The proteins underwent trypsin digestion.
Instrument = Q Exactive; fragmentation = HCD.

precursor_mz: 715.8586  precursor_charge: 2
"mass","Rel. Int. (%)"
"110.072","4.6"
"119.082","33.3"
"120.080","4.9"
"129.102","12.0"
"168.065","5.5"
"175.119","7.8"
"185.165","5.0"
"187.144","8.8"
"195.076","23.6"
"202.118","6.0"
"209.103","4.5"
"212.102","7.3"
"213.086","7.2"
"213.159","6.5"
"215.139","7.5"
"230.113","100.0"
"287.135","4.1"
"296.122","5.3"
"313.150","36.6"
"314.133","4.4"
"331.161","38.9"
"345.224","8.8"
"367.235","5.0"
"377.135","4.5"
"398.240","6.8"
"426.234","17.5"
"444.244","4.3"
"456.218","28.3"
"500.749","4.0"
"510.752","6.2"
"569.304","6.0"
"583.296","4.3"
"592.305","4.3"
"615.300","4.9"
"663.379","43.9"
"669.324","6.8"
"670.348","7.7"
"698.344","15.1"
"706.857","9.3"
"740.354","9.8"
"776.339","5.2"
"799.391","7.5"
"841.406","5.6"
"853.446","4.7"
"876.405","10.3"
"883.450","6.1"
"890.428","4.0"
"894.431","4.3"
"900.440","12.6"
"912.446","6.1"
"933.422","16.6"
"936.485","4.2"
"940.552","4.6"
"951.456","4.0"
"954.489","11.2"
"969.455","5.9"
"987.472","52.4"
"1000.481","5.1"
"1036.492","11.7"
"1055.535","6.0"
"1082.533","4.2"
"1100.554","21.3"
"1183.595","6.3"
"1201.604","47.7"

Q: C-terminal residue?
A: Residue: glycine (G).

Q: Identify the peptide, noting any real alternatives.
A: TQTISTETIHATAG (prob. 99%)

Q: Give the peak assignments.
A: 456.218: y5, 569.304: y6, 670.348: y7, 799.391: y8, 900.440: y9, 987.472: y10, 1100.554: y11, 1201.604: y12, 230.113: b2, 331.161: b3, 444.244: b4, 1183.595: b11, 592.305: b11^2+, 969.455: y10-H2O, 212.102: b2-H2O, 213.086: b2-NH3, 313.150: b3-H2O, 314.133: b3-NH3, 426.234: b4-H2O, 615.300: b6-NH3, 583.296: b11-H2O^2+, 202.118: a2, 706.857: prec-H2O^2+, 187.144: internal TI-CO, 209.103: internal HA, 215.139: internal TI, 110.072: imm(H)

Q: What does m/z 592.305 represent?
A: m/z 592.305 represents b11^2+, namely the first 11 residues (TQTISTETIHA), charge 2+.